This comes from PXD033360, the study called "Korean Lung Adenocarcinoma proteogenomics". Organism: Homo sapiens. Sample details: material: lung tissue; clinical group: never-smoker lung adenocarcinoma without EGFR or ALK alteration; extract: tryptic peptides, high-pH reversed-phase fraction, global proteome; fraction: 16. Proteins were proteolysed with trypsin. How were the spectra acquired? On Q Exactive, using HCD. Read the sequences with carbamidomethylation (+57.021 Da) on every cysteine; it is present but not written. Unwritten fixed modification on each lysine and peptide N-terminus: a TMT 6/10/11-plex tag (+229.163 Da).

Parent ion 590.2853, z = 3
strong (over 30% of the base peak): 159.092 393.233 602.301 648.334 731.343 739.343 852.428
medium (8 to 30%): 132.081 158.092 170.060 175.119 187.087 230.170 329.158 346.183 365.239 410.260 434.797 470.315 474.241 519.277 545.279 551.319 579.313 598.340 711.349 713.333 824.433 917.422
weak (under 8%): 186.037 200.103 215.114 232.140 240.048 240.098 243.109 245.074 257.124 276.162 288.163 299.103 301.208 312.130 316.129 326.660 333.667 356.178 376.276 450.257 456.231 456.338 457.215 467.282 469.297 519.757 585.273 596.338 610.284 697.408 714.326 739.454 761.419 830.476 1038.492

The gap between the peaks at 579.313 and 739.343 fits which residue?
The separation is 160.030, consistent with cysteine (C) with carbamidomethylation at residue mass 160.031.

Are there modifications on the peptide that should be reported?
Nope.

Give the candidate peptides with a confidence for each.
YWCLWEGAQNGR (99%)

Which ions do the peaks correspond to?
175.119 is y1; 232.140 is y2; 346.183 is y3; 474.241 is y4; 545.279 is y5; 602.301 is y6; 731.343 is y7; 917.422 is y8; 393.233 is b1; 579.313 is b2; 739.343 is b3; 852.428 is b4; 158.092 is y1-NH3; 215.114 is y2-NH3; 329.158 is y3-NH3; 456.231 is y4-H2O; 457.215 is y4-NH3; 585.273 is y6-NH3; 713.333 is y7-H2O; 365.239 is a1; 551.319 is a2; 711.349 is a3; 824.433 is a4; 200.103 is int(AQ); 243.109 is int(QN); 257.124 is int(GAQ); 316.129 is int(WE); 159.092 is immonium W; 230.170 is intact tag
Looks chimeric with: APAEVQITAEQLLR, 3+, precursor 590.01. Ions: 469.297 is b3; 598.340 is b4; 697.408 is b5; 830.476 is y7